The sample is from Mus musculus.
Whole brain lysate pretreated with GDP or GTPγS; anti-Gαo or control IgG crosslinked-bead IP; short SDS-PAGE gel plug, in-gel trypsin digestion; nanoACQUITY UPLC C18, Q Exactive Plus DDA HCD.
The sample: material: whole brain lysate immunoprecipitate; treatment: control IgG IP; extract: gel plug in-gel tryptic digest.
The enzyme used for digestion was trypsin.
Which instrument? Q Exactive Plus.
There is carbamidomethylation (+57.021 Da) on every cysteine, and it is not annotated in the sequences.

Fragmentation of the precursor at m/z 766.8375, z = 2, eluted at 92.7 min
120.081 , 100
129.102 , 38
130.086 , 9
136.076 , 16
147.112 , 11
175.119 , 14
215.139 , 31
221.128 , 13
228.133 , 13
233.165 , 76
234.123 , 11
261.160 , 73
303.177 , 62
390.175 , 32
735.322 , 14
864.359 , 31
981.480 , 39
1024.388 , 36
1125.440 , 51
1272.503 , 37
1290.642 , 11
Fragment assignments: 175.119 y1 +R; 303.177 y2 +Q; 735.322 y6; 864.359 y7 +E; 1024.388 y8 +C; 1125.440 y9 +T; 1272.503 y10 +F; 261.160 b2 +FL; 233.165 a2; 120.081 immonium F
Peptide: FLFTCETESDQR (prob. 0.99)
Backbone bonds with an ion: 7 of 11
Protein match: ArfGAP with dual PH domains 1 (Adap1, E9PY16)
Organism: Mus musculus
Precursor neutral mass: 1531.660 Da